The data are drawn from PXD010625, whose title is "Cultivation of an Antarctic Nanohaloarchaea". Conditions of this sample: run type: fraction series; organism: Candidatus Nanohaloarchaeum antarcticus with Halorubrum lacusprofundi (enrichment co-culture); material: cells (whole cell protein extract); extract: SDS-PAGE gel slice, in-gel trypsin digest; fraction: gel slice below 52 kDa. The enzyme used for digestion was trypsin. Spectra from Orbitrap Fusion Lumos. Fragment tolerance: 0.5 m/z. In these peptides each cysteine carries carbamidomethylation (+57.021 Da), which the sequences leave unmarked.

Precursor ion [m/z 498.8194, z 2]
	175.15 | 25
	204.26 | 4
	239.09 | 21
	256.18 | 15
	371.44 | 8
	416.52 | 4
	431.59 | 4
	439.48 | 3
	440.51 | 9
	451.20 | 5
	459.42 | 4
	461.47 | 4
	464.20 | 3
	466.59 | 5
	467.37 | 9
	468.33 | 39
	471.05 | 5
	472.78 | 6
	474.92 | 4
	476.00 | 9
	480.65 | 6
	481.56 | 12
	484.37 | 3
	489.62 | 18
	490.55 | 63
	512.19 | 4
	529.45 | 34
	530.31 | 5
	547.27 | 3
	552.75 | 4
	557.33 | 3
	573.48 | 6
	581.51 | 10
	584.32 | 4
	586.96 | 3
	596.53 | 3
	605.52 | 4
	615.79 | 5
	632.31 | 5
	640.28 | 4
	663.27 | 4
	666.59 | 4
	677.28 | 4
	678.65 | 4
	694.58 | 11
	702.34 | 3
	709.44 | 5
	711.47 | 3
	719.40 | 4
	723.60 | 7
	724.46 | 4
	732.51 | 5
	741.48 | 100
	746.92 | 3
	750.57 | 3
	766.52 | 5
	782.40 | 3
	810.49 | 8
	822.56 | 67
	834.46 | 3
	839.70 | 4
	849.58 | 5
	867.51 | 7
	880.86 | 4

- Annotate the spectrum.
  y1: 175.15
y4: 529.45
y6: 741.48
y6^2: 371.44
b2: 256.18
b4: 468.33
b5: 581.51
b6: 694.58
b7: 822.56
y7-H2O^2: 440.51
b2-NH3: 239.09
b4-NH3: 451.20
precursor-H2O^2: 489.62
y4+i: 530.31

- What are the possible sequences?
  VRPDIIKR
Estimated confidence: 98%

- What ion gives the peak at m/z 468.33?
  At m/z 468.33 the ion is b4, which denotes the first 4 residues (VRPD), charge 1+.

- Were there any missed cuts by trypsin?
  1, after K7.